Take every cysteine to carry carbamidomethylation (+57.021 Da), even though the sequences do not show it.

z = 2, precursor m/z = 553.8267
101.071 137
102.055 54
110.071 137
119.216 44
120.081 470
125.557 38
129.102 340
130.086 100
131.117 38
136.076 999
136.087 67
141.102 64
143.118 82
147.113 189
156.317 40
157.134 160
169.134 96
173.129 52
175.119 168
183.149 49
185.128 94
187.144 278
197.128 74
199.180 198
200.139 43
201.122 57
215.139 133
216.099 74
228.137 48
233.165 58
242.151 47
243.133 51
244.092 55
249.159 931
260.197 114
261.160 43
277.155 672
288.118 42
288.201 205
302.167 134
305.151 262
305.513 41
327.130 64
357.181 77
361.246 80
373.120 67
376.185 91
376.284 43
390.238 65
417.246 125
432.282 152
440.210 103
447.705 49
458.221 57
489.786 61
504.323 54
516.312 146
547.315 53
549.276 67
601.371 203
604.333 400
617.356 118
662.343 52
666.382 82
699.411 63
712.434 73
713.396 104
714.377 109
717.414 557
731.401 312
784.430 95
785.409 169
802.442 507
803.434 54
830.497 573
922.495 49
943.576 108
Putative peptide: YLIIGDATLK, probability 0.99
PTMs: none; Molecular formula: C52H87N11O15; Precursor error: +0.5 ppm; Intensity explained: 50%; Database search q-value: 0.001; From protein: Dolichyl-diphosphooligosaccharide--protein glycosyltransferase subunit 2 (Rpn2, Q9DBG6); Protein positions: 482-491; Taxon: Mus musculus; Cleavage: one end was not made by the enzyme; Order not shown by the fragments: none
Assigned peaks:
136.076 immonium Y
249.159 a2
277.155 b2
830.497 y8
717.414 y7
604.333 y6
129.102 y1-H2O
187.144 internal-TL-CO
147.113 y1
432.282 y4
215.139 internal-TL
260.197 y2
943.576 y9
130.086 y1-NH3
361.246 y3
197.128 internal-TL-H2O
390.238 b3
699.411 y7-H2O
244.092 internal-GDA
547.315 y5
288.118 internal-DAT

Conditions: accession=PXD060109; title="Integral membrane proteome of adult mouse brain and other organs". The origin of the sample is Mus musculus. Recorded for this sample: genotype: wild type; material: spleen; extract: integral membrane fraction (carbonate-extracted); time: adult. Digestion of the proteins employed trypsin.